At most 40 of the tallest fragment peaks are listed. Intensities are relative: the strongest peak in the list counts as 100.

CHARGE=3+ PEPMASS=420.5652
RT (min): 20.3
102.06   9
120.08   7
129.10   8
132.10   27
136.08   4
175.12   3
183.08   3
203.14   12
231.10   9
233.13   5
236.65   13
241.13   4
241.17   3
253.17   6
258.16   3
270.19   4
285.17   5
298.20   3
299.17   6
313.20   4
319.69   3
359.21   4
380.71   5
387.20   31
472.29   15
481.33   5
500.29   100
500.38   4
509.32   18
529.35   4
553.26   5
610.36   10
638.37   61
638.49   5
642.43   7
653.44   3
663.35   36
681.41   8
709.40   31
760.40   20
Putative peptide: TRELPYLRPD
Assignment confidence: likely
Also possible: TREIPYLRPD [long shot]
Mass alone cannot separate the I and L versions.
Measured neutral mass: 1258.674 Da
Assigned peaks (first sequence):
102.06   9 "immonium E"
120.08   7 "?"
129.10   8 "?"
132.10   27 "?"
136.08   4 "immonium Y"
175.12   3 "?"
183.08   3 "?"
203.14   12 "?"
231.10   9 "y2"
233.13   5 "?"
236.65   13 "?"
241.13   4 "b2-NH3"
241.17   3 "?"
253.17   6 "?"
258.16   3 "b2"
270.19   4 "int. LR"
285.17   5 "?"
298.20   3 "?"
299.17   6 "b5++"
313.20   4 "?"
319.69   3 "?"
359.21   4 "a3"
380.71   5 "b6++"
387.20   31 "b3"
472.29   15 "a4"
481.33   5 "?"
500.29   100 "b4"
500.38   4 "?"
509.32   18 "?"
529.35   4 "?"
553.26   5 "?"
610.36   10 "?"
638.37   61 "?"
638.49   5 "?"
642.43   7 "?"
653.44   3 "?"
663.35   36 "y5"
681.41   8 "?"
709.40   31 "?"
760.40   20 "b6"

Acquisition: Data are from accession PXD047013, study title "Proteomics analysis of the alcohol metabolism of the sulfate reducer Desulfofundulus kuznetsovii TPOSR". Origin (species): Desulfofundulus sp. TPOSR. Sample details: strain: TPOSR (DSM 110707); genome: GCF_011393055.1; material: cells; treatment: methanol (20 mM) as electron donor; time: mid-exponential phase. Digestion: trypsin. Run on Orbitrap Exploris 480, fragmented with HCD.